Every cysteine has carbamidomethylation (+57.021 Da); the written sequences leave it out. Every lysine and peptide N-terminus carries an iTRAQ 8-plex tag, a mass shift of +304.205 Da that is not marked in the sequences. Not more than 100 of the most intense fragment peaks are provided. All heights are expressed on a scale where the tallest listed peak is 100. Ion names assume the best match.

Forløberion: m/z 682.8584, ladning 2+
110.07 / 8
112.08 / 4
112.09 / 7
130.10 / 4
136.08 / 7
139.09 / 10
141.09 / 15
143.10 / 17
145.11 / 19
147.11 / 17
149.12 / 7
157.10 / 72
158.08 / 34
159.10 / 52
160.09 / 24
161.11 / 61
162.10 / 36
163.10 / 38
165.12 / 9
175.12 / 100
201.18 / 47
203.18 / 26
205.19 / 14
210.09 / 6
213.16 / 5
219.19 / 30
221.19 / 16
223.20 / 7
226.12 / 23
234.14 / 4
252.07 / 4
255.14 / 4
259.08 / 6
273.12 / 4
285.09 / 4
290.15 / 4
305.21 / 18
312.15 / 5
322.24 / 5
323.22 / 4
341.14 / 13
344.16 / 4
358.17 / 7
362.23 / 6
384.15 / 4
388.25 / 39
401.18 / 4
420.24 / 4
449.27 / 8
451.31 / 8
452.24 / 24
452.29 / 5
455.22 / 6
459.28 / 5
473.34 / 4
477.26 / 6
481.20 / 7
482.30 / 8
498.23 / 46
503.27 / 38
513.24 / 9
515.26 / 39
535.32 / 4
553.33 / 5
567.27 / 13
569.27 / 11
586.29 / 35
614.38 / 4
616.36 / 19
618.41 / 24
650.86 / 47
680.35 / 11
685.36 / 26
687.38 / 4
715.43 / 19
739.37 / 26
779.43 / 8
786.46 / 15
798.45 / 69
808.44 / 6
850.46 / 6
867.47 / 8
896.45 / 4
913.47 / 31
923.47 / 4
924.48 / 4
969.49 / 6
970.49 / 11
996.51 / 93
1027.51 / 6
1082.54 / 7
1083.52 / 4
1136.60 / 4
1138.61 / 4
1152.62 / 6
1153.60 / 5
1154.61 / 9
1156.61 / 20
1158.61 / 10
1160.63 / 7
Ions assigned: 175.12 -> y1, 290.15 -> y2, 515.26 -> y4, 586.29 -> y5, 685.36 -> y6, 798.45 -> y7, 913.47 -> y8, 452.24 -> b1, 567.27 -> b2, 680.35 -> b3, 779.43 -> b4, 850.46 -> b5, 273.12 -> y2-NH3, 401.18 -> y3-NH3, 498.23 -> y4-NH3, 569.27 -> y5-NH3, 896.45 -> y8-NH3, 503.27 -> b2-CH4SO, 616.36 -> b3-CH4SO, 715.43 -> b4-CH4SO, 786.46 -> b5-CH4SO, 650.86 -> precursor-CH4SO^2+, 341.14 -> internal PQD, 112.09 -> R-NH3 immonium, 305.21 -> intact tag
Candidates: {"M(+15.99)DLVAPQDR": "secure, 99%"}
PTMs: oxidation on M1; Molecular formula: C50[13C]7H97N16[15N]O19S; Explained intensity: 37%; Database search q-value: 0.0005; Protein match: Ras-related GTP-binding protein (PTTT1_LOCUS6823, A0A8J9TES4); Protein positions: 125-133; Residues whose order the peaks leave open: P6-Q7

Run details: Species sampled: Phaeodactylum tricornutum. Recorded for this sample: material: cells. The digestion used trypsin. These spectra were measured on LTQ Orbitrap Velos.